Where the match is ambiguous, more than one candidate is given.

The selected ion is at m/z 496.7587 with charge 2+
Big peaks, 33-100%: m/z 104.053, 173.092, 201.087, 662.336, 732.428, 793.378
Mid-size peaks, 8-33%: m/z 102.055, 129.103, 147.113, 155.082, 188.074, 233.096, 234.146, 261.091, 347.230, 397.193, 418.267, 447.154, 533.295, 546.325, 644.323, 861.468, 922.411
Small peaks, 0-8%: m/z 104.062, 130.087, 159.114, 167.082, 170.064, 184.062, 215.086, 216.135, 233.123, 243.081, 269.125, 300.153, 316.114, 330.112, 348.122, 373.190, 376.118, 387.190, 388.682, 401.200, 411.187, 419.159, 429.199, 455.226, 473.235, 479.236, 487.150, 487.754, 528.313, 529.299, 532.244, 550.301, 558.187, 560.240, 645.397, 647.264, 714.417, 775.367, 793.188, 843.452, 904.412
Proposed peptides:
* MESVQGTIK, 99%
Elemental formula: C41H73N11O15S; Calculated monoisotopic mass: 991.5008 Da; Precursor mass error: +2.0 ppm; Matched intensity: 35%; Cleavages seen: 6 of 8; Source protein: Hydrogen uptake protein:Hydrogenase maturation protease HycI (MMP1185, Q6LY08); Species: Methanococcus maripaludis
Interpreted peaks:
* 147.11 = y1 +K
* 418.27 = y4 +GTI
* 546.33 = y5 +Q
* 645.40 = y6 +V
* 732.43 = y7 +S
* 861.47 = y8 +E
* 261.09 = b2 +ME
* 348.12 = b3 +S
* 129.10 = y1-H2O
* 130.09 = y1-NH3
* 528.31 = y5-H2O
* 529.30 = y5-NH3
* 714.42 = y7-H2O
* 843.45 = y8-H2O
* 243.08 = b2-H2O
* 330.11 = b3-H2O
* 233.10 = a2
* 487.75 = prec-H2O²⁺
* 102.06 = imm(E)
* 104.05 = imm(M)
Likely also present: AEMEDAISK/2 at m/z 497.23, with b2 201.09, y2 234.15, y3 347.23, y5 533.30, y6 662.34, y7 793.38

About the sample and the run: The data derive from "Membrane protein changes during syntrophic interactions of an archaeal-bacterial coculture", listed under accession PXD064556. Organisms in this study: Nitratidesulfovibrio vulgaris str. Hildenborough and Methanococcus maripaludis S2. Conditions of this sample: treatment: monoculture; material: whole cells; medium: CCMA medium, anaerobic, 37 °C; time: stationary phase. The proteins had been digested by trypsin. The fragmentation method was HCD, and the measurements were made on Orbitrap Exploris 480.